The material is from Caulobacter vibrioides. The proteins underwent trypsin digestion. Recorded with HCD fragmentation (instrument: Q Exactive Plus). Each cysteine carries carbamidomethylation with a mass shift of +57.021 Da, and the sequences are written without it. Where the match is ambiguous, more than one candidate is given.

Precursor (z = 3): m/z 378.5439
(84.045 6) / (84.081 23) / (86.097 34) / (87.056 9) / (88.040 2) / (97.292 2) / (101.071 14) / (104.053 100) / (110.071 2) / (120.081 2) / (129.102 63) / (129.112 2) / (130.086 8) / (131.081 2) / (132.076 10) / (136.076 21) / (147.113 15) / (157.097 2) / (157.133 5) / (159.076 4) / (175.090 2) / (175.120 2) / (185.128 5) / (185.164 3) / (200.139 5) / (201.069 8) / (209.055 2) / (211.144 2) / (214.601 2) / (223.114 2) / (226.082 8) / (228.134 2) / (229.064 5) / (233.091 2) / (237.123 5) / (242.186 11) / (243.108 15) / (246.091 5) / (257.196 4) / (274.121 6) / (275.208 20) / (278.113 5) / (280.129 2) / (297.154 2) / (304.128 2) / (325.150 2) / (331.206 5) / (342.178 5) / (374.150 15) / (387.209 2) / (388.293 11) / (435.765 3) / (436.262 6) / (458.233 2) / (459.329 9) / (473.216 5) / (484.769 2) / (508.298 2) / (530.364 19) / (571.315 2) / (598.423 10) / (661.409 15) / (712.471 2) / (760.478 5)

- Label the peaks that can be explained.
  y1 (147.113); y2 (275.208); y3 (388.293); y4 (459.329); y5 (530.364); y6 (661.409); y6++ (331.206); y7 (760.478); b2 (246.091); b3 (374.150); b4 (473.216); y1-H2O (129.102); y1-NH3 (130.086); y2-H2O (257.196); y8-NH3++ (436.262); b2-NH3 (229.064); internal AL-CO (157.133); internal AL (185.128); internal QV-CO (200.139); internal QV (228.134); internal LK (242.186); internal NQ (243.108); internal MAA (274.121); internal NQV (342.178); imm. Q-NH3 (84.045); imm. K-NH3 (84.081); imm. L/I (86.097); imm. N (87.056); imm. Q (101.071); imm. M (104.053)

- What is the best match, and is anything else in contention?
  - MNQVMAALKK: 99%

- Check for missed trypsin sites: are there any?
  Cleavage did not occur after K9; the total is 1.